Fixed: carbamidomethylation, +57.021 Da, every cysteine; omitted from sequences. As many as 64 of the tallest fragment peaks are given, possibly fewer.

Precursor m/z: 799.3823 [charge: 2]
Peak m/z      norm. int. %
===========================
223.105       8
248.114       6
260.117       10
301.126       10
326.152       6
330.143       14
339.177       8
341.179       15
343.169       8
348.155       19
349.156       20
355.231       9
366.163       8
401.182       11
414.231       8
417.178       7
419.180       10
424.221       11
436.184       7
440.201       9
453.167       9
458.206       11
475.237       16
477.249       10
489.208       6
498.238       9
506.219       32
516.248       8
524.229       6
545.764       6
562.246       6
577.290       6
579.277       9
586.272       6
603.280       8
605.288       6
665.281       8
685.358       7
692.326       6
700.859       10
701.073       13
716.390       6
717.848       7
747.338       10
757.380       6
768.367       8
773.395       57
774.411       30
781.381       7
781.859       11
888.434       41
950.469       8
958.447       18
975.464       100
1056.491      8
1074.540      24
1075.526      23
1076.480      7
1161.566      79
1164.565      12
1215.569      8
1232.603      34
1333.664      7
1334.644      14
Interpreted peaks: y(3) = 475.237, y(5) = 716.390, y(6) = 773.395, y(7) = 888.434, y(8) = 975.464, y(9) = 1074.540, y(10) = 1161.566, y(11) = 1232.603, y(12) = 1333.664, y(13)²⁺ = 717.848, b(3) = 366.163, b(5) = 524.229, y(3)-NH3 = 458.206, y(4)-NH3 = 586.272, y(8)-NH3 = 958.447, y(11)-NH3 = 1215.569, b(3)-H2O = 348.155, b(5)-H2O = 506.219, b(6)-H2O = 605.288, b(7)-H2O = 692.326
Candidates:
#1 YTTASVSDGLQHYR: very high
Mods: none
Precursor mass error: -2.0 ppm
Intensity explained: 53%
Bonds covered: 10 of 13
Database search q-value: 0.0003
Protein's organism: Mus musculus
Order not fixed by the main ion series: L10-Q11, H12-R14

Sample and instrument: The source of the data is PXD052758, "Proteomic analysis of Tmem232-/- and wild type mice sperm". In terms of species, the sample is from Mus musculus. The sample: material: sperm from caudal epididymis; time: 8 weeks old; multiplexed genotypes: Tmem232 knockout and wild type. The sample was digested using trypsin. Tandem mass spectra were obtained on timsTOF Pro. These are deconvoluted peaks, so an ion of higher charge, the precursor included, can appear at its 1+ m/z.